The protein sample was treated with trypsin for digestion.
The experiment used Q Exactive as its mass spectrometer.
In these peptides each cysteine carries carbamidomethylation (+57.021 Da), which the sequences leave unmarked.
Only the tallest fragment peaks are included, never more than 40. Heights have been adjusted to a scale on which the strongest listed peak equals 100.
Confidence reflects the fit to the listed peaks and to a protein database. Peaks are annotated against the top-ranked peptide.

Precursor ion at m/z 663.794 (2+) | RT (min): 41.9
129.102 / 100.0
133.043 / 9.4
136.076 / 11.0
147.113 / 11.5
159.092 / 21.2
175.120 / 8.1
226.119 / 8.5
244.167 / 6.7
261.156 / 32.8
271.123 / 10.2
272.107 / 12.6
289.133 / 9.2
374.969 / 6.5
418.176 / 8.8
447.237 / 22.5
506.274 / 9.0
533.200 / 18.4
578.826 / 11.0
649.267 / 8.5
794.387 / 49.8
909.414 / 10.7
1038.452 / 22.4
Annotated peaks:
  147.113 y1
  261.156 y2
  447.237 y3
  794.387 y6
  909.414 y7
  1038.452 y8
  289.133 b2
  418.176 b3
  533.200 b4
  129.102 y1-H2O
  271.123 b2-H2O
  272.107 b2-NH3
  133.043 a1
  136.076 imm(Y)
  159.092 imm(W)
Putative IDs:
#1 CKEDPSYWNK | very strong
Mods: only the fixed ones | Formula: C58H83N15O19S | Theoretical neutral mass: 1325.5710 Da | Matched intensity: 86% | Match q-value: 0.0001 | Protein: Sucrose synthase (SHCRBa_119_B13_R_140, A0A059Q181) | Precursor neutral mass: 1325.573 Da | Order not shown by the fragments: C1-K2, P5-Y7